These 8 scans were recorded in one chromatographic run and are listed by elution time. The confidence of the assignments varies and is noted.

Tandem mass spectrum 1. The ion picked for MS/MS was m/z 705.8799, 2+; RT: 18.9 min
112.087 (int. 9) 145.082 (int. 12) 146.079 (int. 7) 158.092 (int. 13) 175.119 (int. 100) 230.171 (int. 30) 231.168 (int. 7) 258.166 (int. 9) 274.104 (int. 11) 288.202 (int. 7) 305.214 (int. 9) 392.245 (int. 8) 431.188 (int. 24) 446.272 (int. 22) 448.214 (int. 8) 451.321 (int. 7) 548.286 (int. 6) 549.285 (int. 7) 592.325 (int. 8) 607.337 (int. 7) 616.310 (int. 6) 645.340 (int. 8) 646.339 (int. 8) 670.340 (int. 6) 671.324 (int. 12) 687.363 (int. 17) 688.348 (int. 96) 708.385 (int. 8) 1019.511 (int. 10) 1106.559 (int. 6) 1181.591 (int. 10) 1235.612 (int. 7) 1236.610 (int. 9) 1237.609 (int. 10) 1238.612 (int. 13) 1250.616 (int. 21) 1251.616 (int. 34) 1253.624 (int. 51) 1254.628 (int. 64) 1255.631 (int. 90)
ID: [TMTpro]-SSTGASAQELR
Est. probability: 75%
Annotation: y1 = 175.119, y2 = 288.202, y10 = 1019.511, b1 = 392.245, b5 = 708.385, y1-NH3 = 158.092, imm. R-NH3 = 112.087, intact tag = 305.214

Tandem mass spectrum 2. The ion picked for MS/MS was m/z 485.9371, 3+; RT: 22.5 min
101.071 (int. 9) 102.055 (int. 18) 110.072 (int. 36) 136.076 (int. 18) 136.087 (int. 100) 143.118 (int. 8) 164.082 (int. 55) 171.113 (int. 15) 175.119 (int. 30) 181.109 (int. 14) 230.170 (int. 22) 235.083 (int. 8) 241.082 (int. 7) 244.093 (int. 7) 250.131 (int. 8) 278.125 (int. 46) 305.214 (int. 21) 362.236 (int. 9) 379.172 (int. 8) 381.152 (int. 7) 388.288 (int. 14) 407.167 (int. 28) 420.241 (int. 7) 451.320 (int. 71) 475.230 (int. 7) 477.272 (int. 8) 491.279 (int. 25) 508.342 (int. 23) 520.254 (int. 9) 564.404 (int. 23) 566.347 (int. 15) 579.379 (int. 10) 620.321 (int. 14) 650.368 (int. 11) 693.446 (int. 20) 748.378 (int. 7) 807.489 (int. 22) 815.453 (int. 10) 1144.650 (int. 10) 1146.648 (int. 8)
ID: [TMTpro]-GEEQEAGK[TMTpro]
Est. probability: 98%
Mods: a TMTpro tag on the N-terminus and a TMTpro tag on K8
Share of listed intensity explained: 26%
Stretches of unproven order: none
Annotation: y1 = 451.320, y2 = 508.342, y3 = 579.379, b1 = 362.236, b2 = 491.279, b3 = 620.321, b4 = 748.378, imm. Q = 101.071, imm. E = 102.055, intact tag = 305.214

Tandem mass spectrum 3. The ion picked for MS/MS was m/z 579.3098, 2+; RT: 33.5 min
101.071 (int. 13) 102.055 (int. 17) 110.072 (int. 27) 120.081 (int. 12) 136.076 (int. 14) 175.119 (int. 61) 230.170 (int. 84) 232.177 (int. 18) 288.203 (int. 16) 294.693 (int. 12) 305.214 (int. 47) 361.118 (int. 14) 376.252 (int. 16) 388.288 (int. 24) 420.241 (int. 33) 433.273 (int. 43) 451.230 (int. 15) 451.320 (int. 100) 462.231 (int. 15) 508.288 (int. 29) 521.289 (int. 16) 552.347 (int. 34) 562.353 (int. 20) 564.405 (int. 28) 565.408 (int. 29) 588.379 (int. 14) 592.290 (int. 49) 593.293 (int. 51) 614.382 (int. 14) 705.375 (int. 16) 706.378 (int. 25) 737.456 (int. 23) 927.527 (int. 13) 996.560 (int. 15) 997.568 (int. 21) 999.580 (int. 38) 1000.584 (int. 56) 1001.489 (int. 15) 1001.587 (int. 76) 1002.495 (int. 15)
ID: no confident match

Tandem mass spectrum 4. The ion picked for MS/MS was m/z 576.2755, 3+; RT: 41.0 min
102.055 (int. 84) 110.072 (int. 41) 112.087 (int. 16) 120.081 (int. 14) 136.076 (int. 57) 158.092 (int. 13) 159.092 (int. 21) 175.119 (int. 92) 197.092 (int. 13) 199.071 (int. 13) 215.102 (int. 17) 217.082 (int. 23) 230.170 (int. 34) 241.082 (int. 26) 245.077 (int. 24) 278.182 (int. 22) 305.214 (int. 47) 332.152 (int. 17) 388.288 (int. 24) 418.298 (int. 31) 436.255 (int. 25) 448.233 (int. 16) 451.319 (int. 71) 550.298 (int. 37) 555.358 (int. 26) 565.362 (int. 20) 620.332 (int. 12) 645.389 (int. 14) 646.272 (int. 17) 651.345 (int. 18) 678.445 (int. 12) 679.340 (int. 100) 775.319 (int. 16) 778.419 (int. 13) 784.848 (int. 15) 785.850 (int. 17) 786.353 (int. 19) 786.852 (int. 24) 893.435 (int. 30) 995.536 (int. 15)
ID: [TMTpro]-WEESVEGC[Carbamidomethyl]RDR
Est. probability: 75%
Annotation: y1 = 175.119, y5++ = 332.152, b2 = 620.332, y1-NH3 = 158.092, y5-NH3 = 646.272, y6-NH3 = 775.319, imm. E = 102.055, imm. R-NH3 = 112.087, imm. W = 159.092, intact tag = 305.214

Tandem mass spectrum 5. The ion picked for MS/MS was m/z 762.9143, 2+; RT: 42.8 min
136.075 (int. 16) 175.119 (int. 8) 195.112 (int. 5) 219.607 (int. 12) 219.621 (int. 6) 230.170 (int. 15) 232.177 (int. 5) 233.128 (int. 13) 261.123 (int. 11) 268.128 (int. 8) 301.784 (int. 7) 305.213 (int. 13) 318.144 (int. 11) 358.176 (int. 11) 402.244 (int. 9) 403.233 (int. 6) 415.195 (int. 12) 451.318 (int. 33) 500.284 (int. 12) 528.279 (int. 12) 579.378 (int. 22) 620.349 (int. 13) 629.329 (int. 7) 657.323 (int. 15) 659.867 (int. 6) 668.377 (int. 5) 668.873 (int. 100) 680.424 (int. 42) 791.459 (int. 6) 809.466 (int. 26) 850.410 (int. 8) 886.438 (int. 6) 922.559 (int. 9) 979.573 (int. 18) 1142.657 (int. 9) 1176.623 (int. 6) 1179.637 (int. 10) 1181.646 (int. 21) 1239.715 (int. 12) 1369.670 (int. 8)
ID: unknown

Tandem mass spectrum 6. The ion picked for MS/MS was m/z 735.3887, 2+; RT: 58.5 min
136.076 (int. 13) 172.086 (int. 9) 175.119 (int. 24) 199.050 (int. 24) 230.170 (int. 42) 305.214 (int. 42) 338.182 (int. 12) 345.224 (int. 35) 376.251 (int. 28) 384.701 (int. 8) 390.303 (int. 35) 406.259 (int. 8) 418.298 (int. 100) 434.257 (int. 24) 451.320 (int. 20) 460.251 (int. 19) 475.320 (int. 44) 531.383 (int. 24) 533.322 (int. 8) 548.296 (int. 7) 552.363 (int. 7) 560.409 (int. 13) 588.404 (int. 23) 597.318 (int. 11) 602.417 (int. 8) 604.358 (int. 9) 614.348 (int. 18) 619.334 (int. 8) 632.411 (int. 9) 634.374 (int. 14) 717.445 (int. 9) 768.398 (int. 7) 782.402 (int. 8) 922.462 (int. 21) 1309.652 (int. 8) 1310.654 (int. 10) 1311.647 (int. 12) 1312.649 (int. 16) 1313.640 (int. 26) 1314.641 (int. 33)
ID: [TMTpro]-GADAYIDDIGR
Est. probability: 70%
Annotation: y1 = 175.119, y3 = 345.224, y4 = 460.251, y8 = 922.462, b3 = 548.296, b4 = 619.334, b5 = 782.402, imm. Y = 136.076, intact tag = 305.214

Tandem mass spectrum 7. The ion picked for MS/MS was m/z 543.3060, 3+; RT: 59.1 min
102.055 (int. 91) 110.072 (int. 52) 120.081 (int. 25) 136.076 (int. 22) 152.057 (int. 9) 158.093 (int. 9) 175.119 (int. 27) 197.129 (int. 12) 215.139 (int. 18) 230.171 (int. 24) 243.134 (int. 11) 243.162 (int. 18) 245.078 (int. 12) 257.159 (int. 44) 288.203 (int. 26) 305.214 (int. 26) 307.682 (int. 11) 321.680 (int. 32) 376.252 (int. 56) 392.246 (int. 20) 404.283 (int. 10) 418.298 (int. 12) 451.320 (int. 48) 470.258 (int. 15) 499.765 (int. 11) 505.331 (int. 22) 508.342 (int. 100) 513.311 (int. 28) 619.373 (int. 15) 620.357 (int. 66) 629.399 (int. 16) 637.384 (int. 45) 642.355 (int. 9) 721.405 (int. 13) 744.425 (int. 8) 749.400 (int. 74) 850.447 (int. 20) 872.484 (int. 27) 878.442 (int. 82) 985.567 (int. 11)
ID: [TMTpro]-SLDEELEGK[TMTpro]
Est. probability: 99%
Mods: a TMTpro tag on the N-terminus and a TMTpro tag on K9
Share of listed intensity explained: 56%
Stretches of unproven order: none
Annotation: y1 = 451.320, y2 = 508.342, y3 = 637.384, b1 = 392.246, b2 = 505.331, b3 = 620.357, b4 = 749.400, b5 = 878.442, y3-H2O = 619.373, a4 = 721.405, a5 = 850.447, int. EL-CO = 215.139, int. EL = 243.134, int. DE = 245.078, imm. E = 102.055, intact tag = 305.214

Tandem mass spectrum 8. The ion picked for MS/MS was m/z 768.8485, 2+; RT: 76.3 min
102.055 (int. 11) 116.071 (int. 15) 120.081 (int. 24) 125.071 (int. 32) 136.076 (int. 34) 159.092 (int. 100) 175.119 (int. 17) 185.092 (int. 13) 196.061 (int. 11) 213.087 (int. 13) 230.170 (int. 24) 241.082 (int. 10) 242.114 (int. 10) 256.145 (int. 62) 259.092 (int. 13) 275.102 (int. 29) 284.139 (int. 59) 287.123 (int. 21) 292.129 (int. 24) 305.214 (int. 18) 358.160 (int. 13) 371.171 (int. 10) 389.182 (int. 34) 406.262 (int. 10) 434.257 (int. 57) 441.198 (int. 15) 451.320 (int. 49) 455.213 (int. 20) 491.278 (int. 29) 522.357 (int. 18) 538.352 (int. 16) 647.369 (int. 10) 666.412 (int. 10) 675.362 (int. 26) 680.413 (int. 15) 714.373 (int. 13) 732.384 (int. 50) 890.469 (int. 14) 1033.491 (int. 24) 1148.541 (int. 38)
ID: [TMTpro]-EGPSGWDDPWS
Est. probability: 95%
Mods: a TMTpro tag on the N-terminus
Share of listed intensity explained: 42%
Stretches of unproven order: P3-S4, W6-D7, W10-S11
Annotation: y2 = 292.129, y3 = 389.182, b1 = 434.257, b2 = 491.278, b4 = 675.362, b5 = 732.384, b7 = 1033.491, y3-H2O = 371.171, b5-H2O = 714.373, a1 = 406.262, a4 = 647.369, int. GPS = 242.114, imm. E = 102.055, imm. W = 159.092, intact tag = 305.214

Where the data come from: The sample originates from Arabidopsis thaliana. Nine-day-old seedlings were lysed in SDT buffer, digested with trypsin by FASP, and 100 µg peptides per sample were TMT-labelled. The pooled peptides were fractionated and analysed by LC-MS/MS on a Q Exactive HF. Recorded for this sample: material: seedlings; medium: MS solid medium. Peptides were generated by digestion with trypsin. The instrument in this experiment was Q Exactive HF; ions were fragmented by HCD.